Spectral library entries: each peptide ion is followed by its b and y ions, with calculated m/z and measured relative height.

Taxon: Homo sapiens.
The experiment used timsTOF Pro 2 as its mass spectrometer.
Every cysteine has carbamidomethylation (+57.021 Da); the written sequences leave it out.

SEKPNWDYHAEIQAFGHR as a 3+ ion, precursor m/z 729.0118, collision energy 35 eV
345.177 (42) [b3]
514.767 (44) [y9++]
516.268 (30) [y4]
556.273 (28) [b5]
583.297 (45) [y10++]
587.305 (51) [y5]
614.773 (22) [b10++]
664.828 (60) [y11++]
679.294 (51) [b11++]
715.363 (55) [y6]
722.342 (37) [y12++]
735.836 (20) [b12++]
799.865 (42) [b13++]
828.448 (27) [y7]
857.379 (20) [b7]
872.403 (35) [y14++]
920.929 (100) [y15++]
957.490 (16) [y8]
984.977 (23) [y16++]
1020.442 (25) [b8]
1028.527 (19) [y9]
1157.501 (26) [b9]
1165.586 (29) [y10]

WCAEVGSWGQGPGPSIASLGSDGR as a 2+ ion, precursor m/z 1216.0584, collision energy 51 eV
434.199 (49) [y4]
491.221 (40) [y5]
646.265 (100) [b5]
691.337 (56) [y7]
703.287 (44) [b6]
762.374 (83) [y8]
790.319 (29) [b7]
875.458 (57) [y9]
976.398 (53) [b8]
1161.478 (38) [b10]
1218.500 (33) [b11]
1372.574 (49) [b13]
1455.719 (74) [y16]

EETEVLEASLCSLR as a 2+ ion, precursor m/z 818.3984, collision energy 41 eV
360.140 (44) [b3]
375.235 (61) [y3]
489.183 (58) [b4]
535.266 (65) [y4]
588.251 (4) [b5]
648.350 (55) [y5]
701.335 (63) [b6]
735.382 (79) [y6]
806.419 (65) [y7]
830.378 (78) [b7]
901.415 (26) [b8]
935.461 (100) [y8]
1048.546 (65) [y9]
1147.614 (27) [y10]
1276.657 (39) [y11]
1377.704 (23) [y12]

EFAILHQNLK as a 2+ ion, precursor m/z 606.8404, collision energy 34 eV
260.197 (71) [y2]
277.118 (49) [b2]
348.155 (100) [b3]
374.240 (53) [y3]
461.239 (92) [b4]
502.298 (91) [y4]
639.357 (72) [y5]
752.441 (53) [y6]
839.441 (67) [b7]
865.525 (88) [y7]
936.562 (49) [y8]
953.484 (41) [b8]
1066.568 (28) [b9]

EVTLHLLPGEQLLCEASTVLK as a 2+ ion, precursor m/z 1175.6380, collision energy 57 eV
330.166 (39) [b3]
460.313 (36) [y4]
547.345 (48) [y5]
580.309 (84) [b5]
618.382 (75) [y6]
693.393 (60) [b6]
747.425 (31) [y7]
806.477 (100) [b7]
1020.539 (37) [y9]
1089.594 (35) [b10]
1217.652 (45) [b11]
1657.883 (32) [y15]

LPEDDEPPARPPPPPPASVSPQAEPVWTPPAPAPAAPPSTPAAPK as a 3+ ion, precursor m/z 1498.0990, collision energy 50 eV
483.293 (63) [y5]
699.283 (23) [b6]
706.346 (6) [b13++]
769.422 (100) [y17++]
865.478 (31) [y9]
936.515 (70) [y10]
964.426 (49) [b9]
1011.046 (42) [y21++]
1104.605 (46) [y12]
1120.527 (73) [b10]
1223.642 (50) [y25++]
1334.666 (97) [b26++]
1427.706 (16) [b27++]
1478.230 (46) [b28++]
1492.779 (62) [y31++]

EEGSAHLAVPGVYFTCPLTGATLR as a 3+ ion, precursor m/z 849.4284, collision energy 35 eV
288.203 (58) [y2]
414.751 (47) [y8++]
460.288 (38) [y4]
494.766 (36) [y9++]
517.309 (47) [y5]
524.757 (59) [b11++]
545.290 (60) [y10++]
574.291 (60) [b12++]
618.357 (63) [y6]
618.824 (47) [y11++]
655.822 (59) [b13++]
724.326 (62) [b7]
729.357 (30) [b14++]
731.441 (22) [y7]
779.880 (37) [b15++]
795.363 (36) [b8]
826.927 (56) [y15++]
828.494 (100) [y8]
859.896 (69) [b16++]
876.461 (52) [y16++]
894.432 (57) [b9]
988.524 (70) [y9]
1048.506 (51) [b11]
1089.572 (14) [y10]
1147.574 (51) [b12]
1236.641 (34) [y11]
1457.706 (34) [b14]

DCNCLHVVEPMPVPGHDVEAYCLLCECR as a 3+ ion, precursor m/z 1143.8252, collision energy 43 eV
550.138 (6) [b4]
624.223 (54) [y4]
921.908 (69) [b16++]
939.900 (50) [y15++]
998.418 (38) [b8]
1103.481 (100) [y18++]
1127.461 (14) [b9]
1128.995 (60) [b20++]
1216.529 (78) [y20++]
1551.675 (29) [b13]

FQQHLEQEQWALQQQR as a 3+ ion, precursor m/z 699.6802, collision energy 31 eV
336.693 (60) [y5++]
392.193 (100) [b6++]
431.236 (87) [y3]
520.743 (82) [b8++]
559.295 (48) [y4]
584.773 (88) [b9++]
672.379 (62) [y5]
677.812 (66) [b10++]
743.416 (60) [y6]
783.378 (38) [b6]
911.437 (25) [b7]
929.495 (50) [y7]
1040.480 (46) [b8]
1057.554 (35) [y8]
1168.538 (60) [b9]

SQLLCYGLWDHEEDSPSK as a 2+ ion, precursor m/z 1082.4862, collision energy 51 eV
329.182 (100) [b3]
331.198 (66) [y3]
418.230 (90) [y4]
442.266 (65) [b4]
533.257 (91) [y5]
602.297 (52) [b5]
662.299 (64) [y6]
765.360 (84) [b6]
822.381 (35) [b7]
928.401 (53) [y8]
1043.428 (56) [y9]
1399.612 (39) [y12]